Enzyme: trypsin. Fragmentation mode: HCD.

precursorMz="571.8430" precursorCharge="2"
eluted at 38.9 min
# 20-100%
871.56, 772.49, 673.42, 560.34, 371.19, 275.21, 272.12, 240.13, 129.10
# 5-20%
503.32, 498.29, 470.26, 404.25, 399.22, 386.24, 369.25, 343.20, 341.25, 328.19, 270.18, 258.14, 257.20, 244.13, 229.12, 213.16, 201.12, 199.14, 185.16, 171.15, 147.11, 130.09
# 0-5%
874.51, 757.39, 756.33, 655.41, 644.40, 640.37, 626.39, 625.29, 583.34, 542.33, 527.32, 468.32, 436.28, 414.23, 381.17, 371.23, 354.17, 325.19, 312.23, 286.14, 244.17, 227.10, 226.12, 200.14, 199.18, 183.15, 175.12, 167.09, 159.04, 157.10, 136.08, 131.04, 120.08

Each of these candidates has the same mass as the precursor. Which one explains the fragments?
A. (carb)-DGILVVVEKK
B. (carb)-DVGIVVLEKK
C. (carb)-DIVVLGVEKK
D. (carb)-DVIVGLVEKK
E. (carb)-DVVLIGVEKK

(carb)-DIVVLGVEKK, labeled C. Matches among the b and y ions: 6 for A, 4 for B, 15 for C, 10 for D and 10 for E.

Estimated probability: 99%
Annotation: b2 at 272.12; y7 at 772.49; y6 at 673.42; b3 at 371.19; y5 at 560.34; y8 at 871.56; y1-H2O at 129.10; y2 at 275.21; internal-EK-H2O at 240.13; y3 at 404.25; internal-VE-CO at 201.12; b4 at 470.26; internal-LGVE at 399.22; a2 at 244.13; internal-IV-CO at 185.16; y3-H2O at 386.24; internal-VE at 229.12; internal-VV-CO at 171.15; internal-EK at 258.14; internal-VLG at 270.18; internal-IV at 213.16; y1 at 147.11; internal-VVLG at 369.25; y4 at 503.32; internal-VV at 199.14; y2-H2O at 257.20; a3 at 343.20; y1-NH3 at 130.09; internal-IVV at 312.23; internal-GVE at 286.14; y8^2 at 436.28; b1 at 159.04; y6-H2O at 655.41; internal-GV at 157.10; a1 at 131.04; y5-H2O at 542.33; b5 at 583.34; internal-GVEK at 414.23; b6 at 640.37